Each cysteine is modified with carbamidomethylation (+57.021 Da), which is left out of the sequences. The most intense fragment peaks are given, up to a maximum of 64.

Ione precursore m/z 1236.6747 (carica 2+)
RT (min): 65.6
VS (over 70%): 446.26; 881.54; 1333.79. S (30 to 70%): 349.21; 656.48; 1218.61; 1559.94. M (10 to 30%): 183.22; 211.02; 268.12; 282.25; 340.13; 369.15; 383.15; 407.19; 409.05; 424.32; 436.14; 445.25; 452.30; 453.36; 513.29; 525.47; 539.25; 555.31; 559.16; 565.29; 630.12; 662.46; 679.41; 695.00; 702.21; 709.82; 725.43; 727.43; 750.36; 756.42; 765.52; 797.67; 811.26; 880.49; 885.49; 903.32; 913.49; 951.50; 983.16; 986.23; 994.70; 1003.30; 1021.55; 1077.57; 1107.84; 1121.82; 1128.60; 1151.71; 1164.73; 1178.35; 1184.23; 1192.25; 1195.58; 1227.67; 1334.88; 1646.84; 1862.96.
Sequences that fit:
#1 GIPLATGDTSPEPELLPGAPLPPPK(+8) | secure, 99%
Elemental formula: C107[13C]6H182N24[15N]2O35
Share of listed intensity explained: 51%
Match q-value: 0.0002
Protein match: Eukaryotic translation initiation factor 3 subunit G (EIF3G, O75821)
Protein positions: 33-57
Order taken from the database: G1-I2, L4-A5, T6-G7, P11-E12, P13-E14, P17-G18, P20-L21, P23-K25
Annotated peaks: b3 = 268.12, y3 = 349.21, a5 = 424.32, y4 = 446.26, b5 = 452.30, y6 = 656.48, b8 = 725.43, y7 = 727.43, y9 = 881.54, a10 = 885.49, b10 = 913.49, y10 = 994.70, y11 = 1107.84, y23^2 = 1151.71, b13-H2O = 1218.61, precursor-H2O^2 = 1227.67, y13 = 1333.79, y13 iso1 = 1334.88, y15 = 1559.94, y16 = 1646.84, y18 = 1862.96

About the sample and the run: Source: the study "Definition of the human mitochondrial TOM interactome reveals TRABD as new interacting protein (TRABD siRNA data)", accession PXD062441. Species sampled: Homo sapiens. The peptides result from digestion with trypsin. Acquisition details: instrument Orbitrap Ascend, fragmentation HCD. The fragment scans are low resolution (about ±0.5 m/z).